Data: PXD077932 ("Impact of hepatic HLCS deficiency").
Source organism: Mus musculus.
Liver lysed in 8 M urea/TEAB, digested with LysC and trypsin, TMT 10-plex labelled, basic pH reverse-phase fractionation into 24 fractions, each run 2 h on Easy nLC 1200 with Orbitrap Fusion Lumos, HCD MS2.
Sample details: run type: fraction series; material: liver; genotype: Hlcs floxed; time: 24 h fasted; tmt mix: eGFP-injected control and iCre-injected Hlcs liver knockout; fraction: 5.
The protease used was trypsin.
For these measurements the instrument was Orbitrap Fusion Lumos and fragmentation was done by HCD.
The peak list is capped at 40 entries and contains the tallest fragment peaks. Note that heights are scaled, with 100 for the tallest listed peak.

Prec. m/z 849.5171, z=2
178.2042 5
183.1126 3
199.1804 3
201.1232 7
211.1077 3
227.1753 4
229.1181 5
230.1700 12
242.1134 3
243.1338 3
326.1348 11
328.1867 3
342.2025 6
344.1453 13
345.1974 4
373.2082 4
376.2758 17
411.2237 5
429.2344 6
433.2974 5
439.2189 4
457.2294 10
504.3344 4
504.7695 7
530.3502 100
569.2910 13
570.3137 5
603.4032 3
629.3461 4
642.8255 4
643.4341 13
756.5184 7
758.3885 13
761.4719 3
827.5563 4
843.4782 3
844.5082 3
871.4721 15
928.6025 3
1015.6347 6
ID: EVDILISTALIPGK[TMT6plex]
P(correct): 99%
Chemical formula: C75[13C]4H137N16[15N]O23
Calculated monoisotopic mass: 1697.0178 Da
Mass error: +1.1 ppm
Cleavages seen: 12 of 13
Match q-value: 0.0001
From protein: NAD(P) transhydrogenase, mitochondrial (Nnt, Q61941)
Location: 310-323
Organism: Mus musculus
Order not shown by the fragments: E1-V2
Fragment matches: 376.28 -> y1, 433.30 -> y2, 530.35 -> y3, 643.43 -> y4, 756.52 -> y5, 827.56 -> y6, 928.60 -> y7, 1015.63 -> y8, 229.12 -> b2, 344.15 -> b3, 457.23 -> b4, 570.31 -> b5, 871.47 -> b8, 211.11 -> b2-H2O, 326.13 -> b3-H2O, 439.22 -> b4-H2O, 201.12 -> a2, 429.23 -> a4, 843.48 -> a8, 199.18 -> int(IL-CO), 227.18 -> int(IL), 328.19 -> int(VDI), 342.20 -> int(DIL), 373.21 -> int(ISTA), 230.17 -> whole tag